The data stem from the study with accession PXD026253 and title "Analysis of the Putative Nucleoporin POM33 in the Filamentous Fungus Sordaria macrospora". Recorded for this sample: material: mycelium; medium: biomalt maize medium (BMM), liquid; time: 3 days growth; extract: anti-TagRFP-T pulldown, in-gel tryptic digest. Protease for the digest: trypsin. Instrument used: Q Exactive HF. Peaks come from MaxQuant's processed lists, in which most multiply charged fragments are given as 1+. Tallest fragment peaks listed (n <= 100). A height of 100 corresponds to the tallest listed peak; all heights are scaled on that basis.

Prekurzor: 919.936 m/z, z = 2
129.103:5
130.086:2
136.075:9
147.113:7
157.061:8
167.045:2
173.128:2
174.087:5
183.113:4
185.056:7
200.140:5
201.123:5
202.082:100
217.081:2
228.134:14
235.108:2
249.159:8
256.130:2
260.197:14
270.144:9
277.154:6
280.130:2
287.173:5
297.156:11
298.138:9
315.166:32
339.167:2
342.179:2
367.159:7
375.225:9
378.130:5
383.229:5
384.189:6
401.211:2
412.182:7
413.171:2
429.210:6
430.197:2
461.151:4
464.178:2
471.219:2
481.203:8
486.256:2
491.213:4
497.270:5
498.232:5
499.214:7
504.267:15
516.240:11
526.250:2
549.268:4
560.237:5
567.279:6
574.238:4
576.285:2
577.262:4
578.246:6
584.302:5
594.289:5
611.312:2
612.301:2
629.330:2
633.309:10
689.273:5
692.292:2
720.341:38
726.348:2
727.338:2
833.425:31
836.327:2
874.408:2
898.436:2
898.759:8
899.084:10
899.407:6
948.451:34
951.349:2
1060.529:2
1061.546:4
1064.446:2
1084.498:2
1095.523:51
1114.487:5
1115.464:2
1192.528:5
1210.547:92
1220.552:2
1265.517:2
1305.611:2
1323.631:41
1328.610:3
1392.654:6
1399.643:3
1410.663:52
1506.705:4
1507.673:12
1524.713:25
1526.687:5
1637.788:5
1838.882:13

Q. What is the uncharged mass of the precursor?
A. 1837.857 Da = 2 × (m/z − 1.00728).

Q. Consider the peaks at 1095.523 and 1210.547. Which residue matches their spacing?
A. Subtraction gives 115.024, which matches the residue mass of aspartate (D) (115.027).

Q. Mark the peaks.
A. 202.082: b2, 1210.547: y10, 1410.663: y12, 1095.523: y9, 1323.631: y11, 720.341: y6, 948.451: y8, 315.166: b3, 833.425: y7, 1524.713: y13, 504.267: y4, 228.134: int NL, 260.197: y2, 1507.673: y13-NH3, 297.156: b3-H2O, 516.240: b5, 633.309: y5, 375.225: y3, 298.138: b3-NH3, 412.182: b4-NH3, 499.214: b5-NH3, 147.113: y1, 185.056: b2-NH3, 429.210: b4, 1392.654: y12-H2O, 201.123: int SL, 1192.528: y10-H2O, 174.087: a2, 287.173: a3, 498.232: b5-H2O, 200.140: int NL-CO, 378.130: int DFD, 1637.788: y14, 129.103: y1-H2O, 491.213: int LDFD, 461.151: int SEED, 1506.705: y13-H2O, 183.113: int SL-H2O, 612.301: b6-NH3, 130.086: y1-NH3, 1305.611: y11-H2O, 173.128: int SL-CO, 217.081: int SE, 726.348: b7-H2O, 486.256: y4-H2O, 342.179: int NLN, 629.330: b6, 611.312: b6-H2O, 430.197: int NSLD

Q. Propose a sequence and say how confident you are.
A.
* SNLNSLDFDLSEEDLK (confidence 99%)

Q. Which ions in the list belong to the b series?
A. b2, b3, b4, b5 and b6.

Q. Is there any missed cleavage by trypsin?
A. Zero.